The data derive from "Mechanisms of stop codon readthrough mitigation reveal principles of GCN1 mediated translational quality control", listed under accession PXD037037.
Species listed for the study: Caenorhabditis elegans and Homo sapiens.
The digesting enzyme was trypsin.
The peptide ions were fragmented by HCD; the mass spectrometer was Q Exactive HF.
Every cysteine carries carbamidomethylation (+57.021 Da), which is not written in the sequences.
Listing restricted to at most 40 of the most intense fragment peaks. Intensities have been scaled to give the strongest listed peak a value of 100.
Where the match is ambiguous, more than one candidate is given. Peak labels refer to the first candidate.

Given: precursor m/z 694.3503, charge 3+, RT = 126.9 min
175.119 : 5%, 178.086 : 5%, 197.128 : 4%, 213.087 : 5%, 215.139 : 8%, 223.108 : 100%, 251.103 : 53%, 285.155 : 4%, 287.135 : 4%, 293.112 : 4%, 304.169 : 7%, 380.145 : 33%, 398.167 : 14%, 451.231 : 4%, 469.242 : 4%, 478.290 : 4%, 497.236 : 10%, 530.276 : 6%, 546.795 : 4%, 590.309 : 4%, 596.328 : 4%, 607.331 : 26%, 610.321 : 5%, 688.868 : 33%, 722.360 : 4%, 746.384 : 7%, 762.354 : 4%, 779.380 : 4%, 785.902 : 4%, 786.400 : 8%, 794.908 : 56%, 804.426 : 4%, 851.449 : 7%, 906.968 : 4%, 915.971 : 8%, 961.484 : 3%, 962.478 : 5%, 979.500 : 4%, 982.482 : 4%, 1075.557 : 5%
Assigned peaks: {"y1": 175.119, "int. IT-H2O": 197.128, "int. PD": 213.087, "int. IT": 215.139, "a2": 223.108, "b2": 251.103, "int. GQV": 285.155, "int. YE": 293.112, "y4^2+": 304.169, "b3": 380.145, "int. PDGQ": 398.167, "y3": 478.290, "int. PDGQV": 497.236, "y9^2+": 546.795, "y4-NH3": 590.309, "y10^2+": 596.328, "y4": 607.331, "int. PDGQVI": 610.321, "y12^2+": 688.868, "y5": 722.360, "y13^2+": 746.384, "y6-NH3": 762.354, "y6": 779.380, "y14-H2O^2+": 785.902, "y14-NH3^2+": 786.400, "y14^2+": 794.908, "y15^2+": 851.449, "y16-H2O^2+": 906.968, "y16^2+": 915.971, "y8-H2O": 961.484, "y8-NH3": 962.478, "y8": 979.500, "y9-NH3": 1075.557}
Candidates, best first:
#1 SYELPDGQVITVGN[+0.9840]ERFR 99%
Molecular formula: C91H141N25O31
Calculated monoisotopic mass: 2080.0225 Da
Precursor mass error: +3.1 ppm
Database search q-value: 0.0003
Neutral mass: 2080.029 Da